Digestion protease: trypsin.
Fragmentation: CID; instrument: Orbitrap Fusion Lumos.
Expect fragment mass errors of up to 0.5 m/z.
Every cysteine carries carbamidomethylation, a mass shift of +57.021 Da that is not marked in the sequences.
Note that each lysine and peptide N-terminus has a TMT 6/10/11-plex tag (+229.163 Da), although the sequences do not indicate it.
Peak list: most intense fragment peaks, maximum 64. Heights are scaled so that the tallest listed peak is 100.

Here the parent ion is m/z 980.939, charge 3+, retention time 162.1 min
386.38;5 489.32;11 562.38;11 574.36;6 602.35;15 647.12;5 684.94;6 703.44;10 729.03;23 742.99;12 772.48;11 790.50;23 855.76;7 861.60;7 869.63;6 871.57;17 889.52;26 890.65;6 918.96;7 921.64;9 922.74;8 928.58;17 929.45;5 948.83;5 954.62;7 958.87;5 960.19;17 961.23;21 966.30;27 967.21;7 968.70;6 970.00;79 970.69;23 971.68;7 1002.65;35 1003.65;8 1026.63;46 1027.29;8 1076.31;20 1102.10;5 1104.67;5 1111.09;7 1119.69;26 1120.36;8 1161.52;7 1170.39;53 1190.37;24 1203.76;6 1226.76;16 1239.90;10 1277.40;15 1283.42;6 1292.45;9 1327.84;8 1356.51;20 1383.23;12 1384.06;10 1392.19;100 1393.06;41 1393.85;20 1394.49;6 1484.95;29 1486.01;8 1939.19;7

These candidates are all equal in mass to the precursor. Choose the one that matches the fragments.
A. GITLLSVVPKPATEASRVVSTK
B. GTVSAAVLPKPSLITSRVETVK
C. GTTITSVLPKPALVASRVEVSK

Answer: C (GTTITSVLPKPALVASRVEVSK). Counting the matched b and y ions gives 5 for A, 8 for B and 28 for C.

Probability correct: 0.99
Peak identities: 562.38 is y3 +VSK; 1104.67 is y8; 1203.76 is y9 +V; 1484.95 is y12 +PAL; 742.99 is y12++; 921.64 is y13++ +K; 1939.19 is y14 +P; 970.00 is y14++; 647.12 is y14+++; 1026.63 is y15++ +L; 1119.69 is y17++ +SV; 1170.39 is y18++ +T; 1226.76 is y19++ +I; 1277.40 is y20++ +T; 1327.84 is y21++ +T; 489.32 is b3 +GTT; 602.35 is b4 +I; 703.44 is b5 +T; 889.52 is b7 +SV; 1002.65 is b8 +L; 729.03 is b10++ +PK; 869.63 is b13++ +PAL; 954.62 is b15++ +VA; 1190.37 is b19++; 1239.90 is b20++ +V; 1283.42 is b21++ +S; 928.58 is y6-H2O; 961.23 is y14-H2O++; 871.57 is b7-H2O; 574.36 is a4; 861.60 is a7; 772.48 is b6-H2O or y5-H2O; 790.50 is y5 or b6; 1076.31 is b17++ or y16++; 890.65 is b7 isotope; 929.45 is y6-H2O isotope; 1003.65 is b8 isotope; 1486.01 is y12 isotope